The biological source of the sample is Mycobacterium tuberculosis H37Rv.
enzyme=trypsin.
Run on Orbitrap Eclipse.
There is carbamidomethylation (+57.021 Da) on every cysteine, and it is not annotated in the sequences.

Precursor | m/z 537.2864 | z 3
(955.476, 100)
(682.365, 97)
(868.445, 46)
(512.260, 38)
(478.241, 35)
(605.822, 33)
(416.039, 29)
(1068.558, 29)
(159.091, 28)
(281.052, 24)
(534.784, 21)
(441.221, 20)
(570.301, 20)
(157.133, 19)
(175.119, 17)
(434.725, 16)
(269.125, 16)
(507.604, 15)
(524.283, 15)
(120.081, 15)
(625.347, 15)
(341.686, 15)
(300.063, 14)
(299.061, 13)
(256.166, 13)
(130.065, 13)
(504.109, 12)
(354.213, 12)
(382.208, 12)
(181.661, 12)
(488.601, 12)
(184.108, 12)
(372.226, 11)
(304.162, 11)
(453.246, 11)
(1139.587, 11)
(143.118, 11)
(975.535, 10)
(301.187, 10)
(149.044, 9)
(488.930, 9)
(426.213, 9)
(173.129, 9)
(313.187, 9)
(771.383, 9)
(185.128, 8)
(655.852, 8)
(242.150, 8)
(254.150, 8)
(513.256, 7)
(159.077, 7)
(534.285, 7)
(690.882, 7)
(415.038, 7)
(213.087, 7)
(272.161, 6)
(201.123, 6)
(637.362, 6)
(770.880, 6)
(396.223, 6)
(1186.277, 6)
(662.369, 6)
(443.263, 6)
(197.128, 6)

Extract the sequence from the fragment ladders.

The neutral mass of the precursor (m/z 537.2864, 3+) is 1608.837 Da.

y ions: C-terminus first, starting mass water plus a proton (19.018):
y1 175.119: +156.101 = R
y2 304.162: +129.043 = E
y3 441.221: +137.059 = H
y4 512.260: +71.039 = A
y5 625.347: +113.087 = L/I
y6 682.365: +57.018 = G
y7 868.445: +186.080 = W
y8 955.476: +87.031 = S
y9 1068.558: +113.082 = L/I
y10 1139.587: +71.029 = A
Remaining mass between the last y ion and MH+: 470.26 = a gap that this step does not resolve

Sequence with mass gaps: <470.26>ALSWGLAHER. L stands for leucine or isoleucine, which have the same mass.

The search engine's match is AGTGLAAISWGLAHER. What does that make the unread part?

The gap of 470.26 is AGTGLA, calculated 470.249.
Whole peptide: calculated 1608.837 Da, measured 1608.837.

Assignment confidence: 0.99
Ions assigned:
* 157.133 = int(LA-CO)
* 159.077 = int(GT)
* 159.091 = imm W
* 173.129 = int(IS-CO)
* 175.119 = y1
* 185.128 = int(LA)
* 201.123 = int(IS)
* 242.150 = int(GLA)
* 254.150 = int(TGL-H2O)
* 256.166 = int(LAA)
* 269.125 = b4-H2O
* 272.161 = int(TGL)
* 304.162 = y2
* 313.187 = int(GLAA)
* 341.686 = y6 2+
* 382.208 = b5-H2O
* 426.213 = y7-NH3 2+
* 434.725 = y7 2+
* 441.221 = y3
* 453.246 = b6-H2O
* 478.241 = y8 2+
* 512.260 = y4
* 524.283 = b7-H2O
* 534.784 = y9 2+
* 570.301 = y10 2+
* 605.822 = y11 2+
* 625.347 = y5
* 637.362 = b8-H2O
* 662.369 = y12 2+
* 682.365 = y6
* 690.882 = y13 2+
* 868.445 = y7
* 955.476 = y8
* 1068.558 = y9
* 1139.587 = y10